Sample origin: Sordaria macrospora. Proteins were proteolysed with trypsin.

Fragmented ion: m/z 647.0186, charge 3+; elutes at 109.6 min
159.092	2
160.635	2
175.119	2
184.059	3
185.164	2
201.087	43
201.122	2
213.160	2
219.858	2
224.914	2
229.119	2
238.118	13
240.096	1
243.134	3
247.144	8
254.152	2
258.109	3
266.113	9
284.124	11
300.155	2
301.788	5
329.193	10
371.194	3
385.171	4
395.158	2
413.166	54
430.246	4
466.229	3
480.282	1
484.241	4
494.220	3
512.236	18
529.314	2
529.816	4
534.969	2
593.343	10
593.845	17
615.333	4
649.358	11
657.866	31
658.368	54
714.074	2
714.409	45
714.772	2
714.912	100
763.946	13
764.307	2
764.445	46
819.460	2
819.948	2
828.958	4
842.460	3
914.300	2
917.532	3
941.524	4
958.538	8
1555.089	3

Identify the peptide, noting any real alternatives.
[Gln->pyro-Glu]-QTAEVIEQVVNIFRPGR 0.99

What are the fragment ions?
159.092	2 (unassigned)
160.635	2 (unassigned)
175.119	2 (y1)
184.059	3 (unassigned)
185.164	2 (unassigned)
201.087	43 (unassigned)
201.122	2 (unassigned)
213.160	2 (unassigned)
219.858	2 (unassigned)
224.914	2 (unassigned)
229.119	2 (unassigned)
238.118	13 (unassigned)
240.096	1 (unassigned)
243.134	3 (unassigned)
247.144	8 (unassigned)
254.152	2 (unassigned)
258.109	3 (unassigned)
266.113	9 (b3-H2O)
284.124	11 (b3)
300.155	2 (int. AEV)
301.788	5 (unassigned)
329.193	10 (y3)
371.194	3 (int. IEQ)
385.171	4 (a4)
395.158	2 (b4-H2O)
413.166	54 (b4)
430.246	4 (y7++)
466.229	3 (unassigned)
480.282	1 (unassigned)
484.241	4 (a5)
494.220	3 (b5-H2O)
512.236	18 (b5)
529.314	2 (y9++)
529.816	4 (unassigned)
534.969	2 (unassigned)
593.343	10 (y10++)
593.845	17 (unassigned)
615.333	4 (y5-NH3)
649.358	11 (y11-NH3++)
657.866	31 (y11++)
658.368	54 (unassigned)
714.074	2 (unassigned)
714.409	45 (y12++)
714.772	2 (unassigned)
714.912	100 (unassigned)
763.946	13 (y13++)
764.307	2 (unassigned)
764.445	46 (unassigned)
819.460	2 (y14-H2O++)
819.948	2 (y14-NH3++)
828.958	4 (unassigned)
842.460	3 (y7-NH3)
914.300	2 (unassigned)
917.532	3 (unassigned)
941.524	4 (y8-NH3)
958.538	8 (unassigned)
1555.089	3 (unassigned)

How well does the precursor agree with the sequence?
m/z calculated: 647.0180. Resulting error: +0.9 ppm.

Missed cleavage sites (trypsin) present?
No site was missed.

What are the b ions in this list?
b3, b4 and b5.